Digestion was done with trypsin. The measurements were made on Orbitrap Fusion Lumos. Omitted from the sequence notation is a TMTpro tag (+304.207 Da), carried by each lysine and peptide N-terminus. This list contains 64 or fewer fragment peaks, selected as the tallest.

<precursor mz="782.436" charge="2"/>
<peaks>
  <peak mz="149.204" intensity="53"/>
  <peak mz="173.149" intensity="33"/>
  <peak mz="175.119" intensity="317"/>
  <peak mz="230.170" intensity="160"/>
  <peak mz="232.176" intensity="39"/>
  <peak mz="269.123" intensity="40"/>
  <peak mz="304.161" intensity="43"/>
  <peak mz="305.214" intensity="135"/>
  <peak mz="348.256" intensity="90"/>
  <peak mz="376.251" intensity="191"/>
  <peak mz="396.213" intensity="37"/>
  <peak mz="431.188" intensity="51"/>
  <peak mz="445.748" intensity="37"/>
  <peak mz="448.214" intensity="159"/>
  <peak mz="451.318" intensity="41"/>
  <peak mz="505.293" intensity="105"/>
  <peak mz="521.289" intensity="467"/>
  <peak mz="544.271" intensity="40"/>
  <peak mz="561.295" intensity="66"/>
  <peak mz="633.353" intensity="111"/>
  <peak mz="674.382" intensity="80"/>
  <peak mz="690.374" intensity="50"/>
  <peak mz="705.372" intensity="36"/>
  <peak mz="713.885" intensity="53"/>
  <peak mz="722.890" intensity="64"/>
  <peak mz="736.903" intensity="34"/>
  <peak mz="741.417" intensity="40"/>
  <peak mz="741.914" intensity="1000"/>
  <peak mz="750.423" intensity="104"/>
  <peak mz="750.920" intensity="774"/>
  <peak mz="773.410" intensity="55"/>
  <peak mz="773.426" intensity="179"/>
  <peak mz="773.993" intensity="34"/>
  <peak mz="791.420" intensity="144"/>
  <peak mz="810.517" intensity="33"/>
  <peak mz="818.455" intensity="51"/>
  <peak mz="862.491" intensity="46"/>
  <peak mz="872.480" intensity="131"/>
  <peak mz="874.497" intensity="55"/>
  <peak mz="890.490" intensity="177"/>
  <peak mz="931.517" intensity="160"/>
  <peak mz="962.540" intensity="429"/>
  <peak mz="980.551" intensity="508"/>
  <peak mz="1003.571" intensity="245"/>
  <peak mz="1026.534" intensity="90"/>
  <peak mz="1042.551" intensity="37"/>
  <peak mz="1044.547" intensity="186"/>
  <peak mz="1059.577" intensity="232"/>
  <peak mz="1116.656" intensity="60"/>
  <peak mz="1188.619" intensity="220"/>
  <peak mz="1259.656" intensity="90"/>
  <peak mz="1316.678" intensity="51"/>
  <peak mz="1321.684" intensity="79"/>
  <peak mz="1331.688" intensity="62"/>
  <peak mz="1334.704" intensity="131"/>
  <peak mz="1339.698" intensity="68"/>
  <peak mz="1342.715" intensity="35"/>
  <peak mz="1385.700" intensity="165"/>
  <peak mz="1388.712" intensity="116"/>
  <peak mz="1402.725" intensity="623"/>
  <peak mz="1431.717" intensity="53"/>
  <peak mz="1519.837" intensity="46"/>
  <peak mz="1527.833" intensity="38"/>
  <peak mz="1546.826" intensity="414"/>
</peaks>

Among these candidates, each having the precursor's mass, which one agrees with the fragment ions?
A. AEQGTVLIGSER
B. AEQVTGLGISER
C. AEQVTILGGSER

Best fit: A

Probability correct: 0.99
Explained peaks:
m/z 175.119: y1
m/z 304.161: y2
m/z 305.214: whole tag
m/z 348.256: a1
m/z 376.251: b1
m/z 431.188: y4-NH3
m/z 448.214: y4
m/z 505.293: b2
m/z 521.289: y10-H2O++
m/z 544.271: y5-NH3
m/z 561.295: y5
m/z 633.353: b3
m/z 674.382: y6
m/z 690.374: b4
m/z 773.410: b5-H2O
m/z 773.426: p-H2O++
m/z 791.420: b5
m/z 862.491: a6
m/z 872.480: b6-H2O
m/z 874.497: y8
m/z 890.490: b6
m/z 931.517: y9
m/z 1003.571: b7
m/z 1042.551: y10-NH3
m/z 1059.577: y10
m/z 1116.656: b8
m/z 1188.619: y11